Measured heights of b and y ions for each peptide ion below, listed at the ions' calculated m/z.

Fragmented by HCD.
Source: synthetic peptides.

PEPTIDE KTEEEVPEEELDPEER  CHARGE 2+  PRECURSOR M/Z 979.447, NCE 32
175.12	7	y1
230.15	3	b2
304.16	13	y2
359.19	3	b3
433.20	1	y3
488.24	4	b4
530.26	100	y4
536.25	1	b9²⁺
573.25	1	y9²⁺
617.28	9	b5
621.78	1	y10²⁺
645.28	3	y5
716.35	29	b6
758.37	3	y6
800.35	1	y13²⁺
813.40	1	b7
887.41	3	y7
942.44	1	b8
1016.45	3	y8
1071.48	1	b9
1145.50	2	y9
1200.53	1	b10
1242.55	52	y10
1313.61	1	b11
1341.62	6	y11
1428.64	6	b12
1470.66	3	y12
1599.70	2	y13
1654.73	1	b14
1728.74	1	y14
1829.79	2	y15

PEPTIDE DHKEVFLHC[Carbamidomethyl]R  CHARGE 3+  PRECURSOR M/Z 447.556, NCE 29
175.12	12	y1
236.61	44	y3²⁺
253.09	52	b2
293.15	16	y4²⁺
305.15	1	b5²⁺
335.15	36	y2
366.68	11	y5²⁺
378.69	4	b6²⁺
381.19	6	b3
416.22	6	y6²⁺
435.23	1	b7²⁺
472.21	100	y3
480.74	8	y7²⁺
503.76	2	b8²⁺
510.23	10	b4
544.79	39	y8²⁺
585.29	46	y4
609.30	10	b5
732.36	23	y5
756.37	7	b6
831.43	15	y6
869.45	3	b7
960.47	9	y7

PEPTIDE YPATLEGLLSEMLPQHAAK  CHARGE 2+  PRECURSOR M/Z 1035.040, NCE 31
147.11	6	y1
261.12	18	b2
289.19	8	y3
332.16	10	b3
426.25	19	y4
433.21	15	b4
546.29	6	b5
651.36	100	y6
675.33	18	b6
732.36	13	b7
764.44	18	y7
845.44	9	b8
895.48	14	y8
926.47	8	b17²⁺
953.51	16	y18²⁺
958.52	8	b9
961.99	7	b18²⁺
1024.52	13	y9
1111.56	57	y10
1224.64	48	y11
1305.64	7	b12
1337.72	9	y12
1394.75	57	y13
1418.72	9	b13
1523.79	41	y14
1636.87	22	y15
1737.92	12	y16
1808.96	9	y17

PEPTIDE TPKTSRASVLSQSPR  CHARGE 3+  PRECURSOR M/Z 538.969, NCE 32
175.12	2	y1
180.11	1	y3²⁺
199.11	11	b2
244.13	1	y4²⁺
272.17	2	y2
287.65	1	y5²⁺
327.20	3	b3
336.20	2	b6²⁺
344.19	2	y6²⁺
359.20	11	y3
371.71	1	b7²⁺
393.73	1	y7²⁺
415.23	3	b8²⁺
428.25	1	b4
464.76	5	b9²⁺
487.26	10	y4
521.31	5	b10²⁺
550.81	2	y10²⁺
564.82	1	b11²⁺
574.29	32	y5
594.33	16	y11²⁺
628.85	2	b12²⁺
644.85	100	y12²⁺
672.37	1	b13²⁺
687.38	15	y6
708.90	95	y13²⁺
720.89	2	b14²⁺
742.42	1	b7
757.43	24	y14²⁺
786.45	2	y7
829.45	1	b8
873.48	1	y8
928.52	2	b9
944.52	2	y9
1041.61	1	b10

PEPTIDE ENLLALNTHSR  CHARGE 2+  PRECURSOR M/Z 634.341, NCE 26
175.12	3	y1
244.09	33	b2
262.15	9	y2
357.18	48	b3
364.20	1	y6²⁺
399.21	7	y3
399.71	6	y7²⁺
456.26	10	y8²⁺
470.26	11	b4
500.26	10	y4
512.80	20	y9²⁺
541.30	10	b5
569.82	8	y10²⁺
614.30	37	y5
654.38	4	b6
727.38	53	y6
768.43	1	b7
798.42	100	y7
869.47	1	b8
911.51	53	y8
1006.53	3	b9
1024.59	12	y9
1093.56	1	b10

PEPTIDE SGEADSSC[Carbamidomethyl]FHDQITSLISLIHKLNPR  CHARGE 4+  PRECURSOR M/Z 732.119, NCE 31
145.06	55	b2
175.12	6	y1
272.17	14	y2
274.10	73	b3
345.14	20	b4
382.73	20	y6²⁺
386.21	12	y3
439.27	5	y7²⁺
460.17	12	b5
499.30	15	y4
539.33	14	y9²⁺
595.87	9	y10²⁺
627.39	24	y5
662.38	9	y17³⁺
695.93	18	y12²⁺
746.45	25	y13²⁺
764.45	31	y6
764.75	12	y19³⁺
793.76	36	y20³⁺
822.77	61	y21³⁺
861.11	100	y22³⁺
867.03	7	y15²⁺
877.54	12	y7
884.79	94	y23³⁺
924.54	14	y16²⁺
927.80	12	y24³⁺
946.81	7	y25³⁺
993.07	15	y17²⁺
1077.65	16	y9

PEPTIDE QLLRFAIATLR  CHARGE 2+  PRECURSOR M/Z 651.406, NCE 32
175.12	100	y1
242.15	20	b2
288.20	9	y2
355.23	5	b3
365.22	4	b6²⁺
389.25	8	y3
421.77	4	b7²⁺
457.28	8	b8²⁺
460.29	19	y4
474.29	5	y8²⁺
507.81	3	b9²⁺
511.34	13	b4
530.83	10	y9²⁺
573.37	16	y5
587.38	5	y10²⁺
644.41	38	y6
658.40	3	b5
729.44	9	b6
791.48	52	y7
842.52	17	b7
913.56	23	b8
1014.61	26	b9
1127.69	29	b10

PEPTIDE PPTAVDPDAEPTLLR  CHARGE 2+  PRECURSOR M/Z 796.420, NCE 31
175.12	8	y1
195.11	3	b2
288.20	3	y2
296.16	6	b3
367.20	14	b4
466.27	13	b5
506.28	3	y9²⁺
581.29	46	b6
599.39	20	y5
728.43	3	y6
747.89	15	y14²⁺
793.37	8	b8
799.47	22	y7
914.49	3	y8
993.45	6	b10
1011.55	100	y9
1126.57	27	y10
1225.64	8	y11
1296.68	7	y12
1397.73	5	y13
1494.78	3	y14